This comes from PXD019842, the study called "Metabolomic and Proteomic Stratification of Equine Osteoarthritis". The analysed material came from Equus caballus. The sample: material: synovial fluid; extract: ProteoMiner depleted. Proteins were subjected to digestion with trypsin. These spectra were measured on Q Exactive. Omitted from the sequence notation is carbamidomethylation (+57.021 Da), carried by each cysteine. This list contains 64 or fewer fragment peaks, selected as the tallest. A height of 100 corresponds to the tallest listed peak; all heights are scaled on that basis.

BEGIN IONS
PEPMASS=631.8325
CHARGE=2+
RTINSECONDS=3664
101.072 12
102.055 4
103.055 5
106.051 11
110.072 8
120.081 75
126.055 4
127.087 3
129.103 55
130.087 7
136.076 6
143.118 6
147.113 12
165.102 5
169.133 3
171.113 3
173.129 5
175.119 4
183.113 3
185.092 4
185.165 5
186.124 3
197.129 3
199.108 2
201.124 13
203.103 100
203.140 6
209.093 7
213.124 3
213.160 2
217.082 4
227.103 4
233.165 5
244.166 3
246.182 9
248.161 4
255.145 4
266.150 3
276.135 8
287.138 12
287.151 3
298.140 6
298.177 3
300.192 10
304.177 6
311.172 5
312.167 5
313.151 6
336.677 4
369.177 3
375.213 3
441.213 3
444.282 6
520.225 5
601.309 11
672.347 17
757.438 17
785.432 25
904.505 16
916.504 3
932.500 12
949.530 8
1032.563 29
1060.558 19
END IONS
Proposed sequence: FRAPEALFQPS
Confidence in the match: 0.99
Chemical formula: C59H87N15O16; Calculated monoisotopic mass: 1261.6455 Da; Bonds covered: 8 of 10; Neutral mass: 1261.650 Da; Residues the ladder does not order: F1-R2, P4-E5
Annotated peaks:
- Q immonium, 101.07
- E immonium, 102.06
- y1, 106.05
- F immonium, 120.08
- y2-18, 185.09
- int(PE-28), 199.11
- y2, 203.10
- int(PE-18), 209.09
- int(PE), 227.10
- int(FQ), 276.14
- b2-17, 287.15
- int(APE), 298.14
- b2, 304.18
- y3-18, 313.15
- b6^2+, 336.68
- int(APEA), 369.18
- b3, 375.21
- b5, 601.31
- b6, 672.35
- a7, 757.44
- b7, 785.43
- a8, 904.51
- b8, 932.50
- a9, 1032.56
- b9, 1060.56